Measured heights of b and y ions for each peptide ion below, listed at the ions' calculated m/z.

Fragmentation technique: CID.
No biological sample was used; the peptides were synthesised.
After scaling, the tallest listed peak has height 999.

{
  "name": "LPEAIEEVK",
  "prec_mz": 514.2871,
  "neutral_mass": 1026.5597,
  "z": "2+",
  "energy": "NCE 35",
  "MZ": [211.144, 246.181, 340.187, 375.224, 411.224, 457.745, 504.266, 524.308, 617.350, 653.350, 688.388, 782.393, 817.430, 881.461, 914.483],
  "relInt": [40, 100, 30, 20, 30, 999, 100, 10, 50, 20, 100, 120, 200, 20, 80],
  "assignment": ["b2", "y2", "b3", "y3", "b4", "y8++", "y4", "b5", "y5", "b6", "y6", "b7", "y7", "b8", "y8"]
}

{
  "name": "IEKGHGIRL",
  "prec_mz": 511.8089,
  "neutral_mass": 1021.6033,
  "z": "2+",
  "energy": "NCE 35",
  "MZ": [214.629, 243.134, 288.203, 298.187, 326.698, 371.229, 390.746, 401.287, 428.250, 446.262, 455.267, 458.309, 565.309, 595.367, 622.331, 652.389, 735.415, 780.484, 909.526],
  "relInt": [60, 70, 60, 70, 40, 40, 999, 40, 90, 500, 789, 230, 80, 190, 20, 649, 40, 250, 20],
  "assignment": ["b4++", "b2", "y2", "y5++", "y6++", "b3", "y7++", "y3", "b4", "b8++", "y8++", "y4", "b5", "y5", "b6", "y6", "b7", "y7", "y8"]
}

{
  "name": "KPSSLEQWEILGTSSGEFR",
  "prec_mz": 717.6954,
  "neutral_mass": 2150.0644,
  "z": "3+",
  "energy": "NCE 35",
  "MZ": [322.187, 385.706, 420.696, 451.230, 477.238, 478.745, 508.251, 513.303, 533.780, 543.267, 595.283, 598.301, 599.809, 642.346, 656.351, 682.315, 684.862, 691.341, 735.385, 770.404, 778.901, 783.363, 819.892, 822.417, 840.385, 850.928, 876.434, 915.449, 919.950, 953.469, 956.484, 988.984, 1066.553, 1085.526, 1198.610, 1311.694],
  "relInt": [140, 20, 20, 60, 70, 30, 440, 30, 50, 150, 370, 20, 480, 250, 999, 300, 310, 30, 160, 290, 240, 230, 10, 929, 839, 80, 20, 250, 20, 150, 40, 50, 40, 90, 130, 40],
  "assignment": ["y2", "b7++", "y8++", "y3", "y9++", "b8++", "y4", "b5", "y10++", "b9++", "y5", "y11++", "b10++", "b6", "b11++", "y6", "b12++", "y12++", "b13++", "b7", "b14++", "y7", "y14++", "b15++", "y8", "b16++", "y15++", "b17++", "y16++", "y9", "b8", "b18++", "y10", "b9", "b10", "b11"]
}

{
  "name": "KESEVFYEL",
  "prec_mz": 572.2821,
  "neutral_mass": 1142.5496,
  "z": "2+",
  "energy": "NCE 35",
  "MZ": [258.145, 261.145, 345.177, 424.208, 442.213, 474.219, 506.735, 670.345, 720.356, 799.387, 883.420, 886.419, 1012.462],
  "relInt": [110, 270, 20, 470, 130, 140, 979, 130, 969, 20, 919, 20, 999],
  "assignment": ["b2", "y2", "b3", "y3", "b7++", "b4", "b8++", "y5", "b6", "y6", "b7", "y7", "b8"]
}

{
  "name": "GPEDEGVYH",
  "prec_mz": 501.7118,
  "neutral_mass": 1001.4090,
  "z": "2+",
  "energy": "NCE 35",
  "MZ": [155.081, 156.077, 238.119, 284.124, 302.640, 319.140, 360.153, 399.151, 418.208, 424.675, 473.201, 475.230, 528.194, 585.215, 604.273, 684.284, 719.299, 847.347, 848.342],
  "relInt": [109, 98, 33, 261, 54, 348, 11, 326, 109, 76, 510, 760, 217, 65, 999, 130, 858, 98, 510],
  "assignment": ["b2", "y1", "y4++", "b3", "y5++", "y2", "y6++", "b4", "y3", "y7++", "y8++", "y4", "b5", "b6", "y5", "b7", "y6", "b8", "y7"]
}